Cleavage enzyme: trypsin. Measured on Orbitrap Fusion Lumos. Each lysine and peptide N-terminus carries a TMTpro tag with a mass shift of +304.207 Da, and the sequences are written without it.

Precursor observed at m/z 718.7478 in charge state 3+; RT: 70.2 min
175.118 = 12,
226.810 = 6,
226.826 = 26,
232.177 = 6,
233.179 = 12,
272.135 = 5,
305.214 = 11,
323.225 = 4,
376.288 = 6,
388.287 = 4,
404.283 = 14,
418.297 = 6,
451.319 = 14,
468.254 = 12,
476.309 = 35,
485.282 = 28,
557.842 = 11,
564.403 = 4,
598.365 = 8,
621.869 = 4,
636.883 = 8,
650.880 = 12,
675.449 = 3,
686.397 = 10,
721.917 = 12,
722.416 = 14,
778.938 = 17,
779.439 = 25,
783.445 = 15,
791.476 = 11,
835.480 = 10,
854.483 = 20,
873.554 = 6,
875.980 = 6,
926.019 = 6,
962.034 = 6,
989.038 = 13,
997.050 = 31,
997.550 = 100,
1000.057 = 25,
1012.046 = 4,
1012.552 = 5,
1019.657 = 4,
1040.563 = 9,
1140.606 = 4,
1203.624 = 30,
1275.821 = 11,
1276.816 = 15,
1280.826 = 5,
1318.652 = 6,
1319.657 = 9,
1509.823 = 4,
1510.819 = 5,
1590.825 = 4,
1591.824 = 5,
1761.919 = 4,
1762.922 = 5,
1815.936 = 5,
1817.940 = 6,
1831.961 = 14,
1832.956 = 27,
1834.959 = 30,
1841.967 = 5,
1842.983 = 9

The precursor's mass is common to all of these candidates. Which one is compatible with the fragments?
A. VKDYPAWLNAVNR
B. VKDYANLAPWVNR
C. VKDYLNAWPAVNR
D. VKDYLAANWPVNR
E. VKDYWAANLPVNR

Candidate E.

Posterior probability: 99%
Fragment annotation:
ion	m/z
y1	175.118
y4	485.282
y5	598.365
y7	783.445
y8	854.483
y9	1040.563
y10	1203.624
y11	1318.652
y12^2	875.980
b1	404.283
b3^2	476.309
b4^2	557.842
b5^2	650.880
b6^2	686.397
b7^2	721.917
b8^2	778.938
b9^2	835.480
y2-NH3	272.135
y4-NH3	468.254
a1	376.288
tag ion	305.214
b7^2 iso1	722.416
b8^2 iso1	779.439
y11 iso1	1319.657